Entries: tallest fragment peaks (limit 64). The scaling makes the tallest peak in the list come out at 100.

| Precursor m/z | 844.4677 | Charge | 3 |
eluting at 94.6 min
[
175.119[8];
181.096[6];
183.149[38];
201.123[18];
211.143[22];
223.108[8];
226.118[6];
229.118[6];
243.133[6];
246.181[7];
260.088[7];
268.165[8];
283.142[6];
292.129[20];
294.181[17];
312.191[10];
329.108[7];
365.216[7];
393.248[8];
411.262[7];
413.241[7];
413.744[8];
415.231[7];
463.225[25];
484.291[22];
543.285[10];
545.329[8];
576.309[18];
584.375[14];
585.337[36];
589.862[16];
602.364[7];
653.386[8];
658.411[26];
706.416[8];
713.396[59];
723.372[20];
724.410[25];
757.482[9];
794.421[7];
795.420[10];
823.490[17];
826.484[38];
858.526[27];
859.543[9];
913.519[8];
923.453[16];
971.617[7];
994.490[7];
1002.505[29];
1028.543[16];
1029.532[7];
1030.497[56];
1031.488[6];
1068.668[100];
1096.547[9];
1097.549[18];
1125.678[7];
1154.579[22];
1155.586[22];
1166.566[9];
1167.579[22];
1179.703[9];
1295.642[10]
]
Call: [+57.0215]-LPFGLQLSDGSYQPLTVLEAVVK
Probability correct: 75%
Alternatives: anything else - 25%
Precursor neutral mass: 2530.381 Da
Fragment matches: 183.149 [int PL-CO]; 201.123 [int LS]; 211.143 [int PL]; 226.118 [int QP]; 243.133 [int LE]; 246.181 [y2]; 260.088 [int SDG]; 268.165 [b2]; 292.129 [int YQ]; 294.181 [int PLT-H2O]; 312.191 [int PLT]; 411.262 [int PLTV]; 413.241 [int VLEA]; 415.231 [b3]; 545.329 [y5]; 585.337 [b5]; 589.862 [y11-H2O++]; 653.386 [int PLTVLE]; 658.411 [y6]; 713.396 [b6]; 757.482 [y7]; 826.484 [b7]; 858.526 [y8]; 913.519 [b8]; 971.617 [y9]; 1028.543 [b9]; 1068.668 [y10]; 1154.579 [b11-H2O]; 1155.586 [b11-NH3]; 1179.703 [y11-NH3]

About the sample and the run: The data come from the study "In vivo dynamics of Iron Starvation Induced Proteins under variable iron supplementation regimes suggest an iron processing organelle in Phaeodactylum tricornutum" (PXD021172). Sampled organism(s): Phaeodactylum tricornutum. Experimental condition: material: cells. Enzyme: trypsin. Instrument of acquisition: Q Exactive Plus.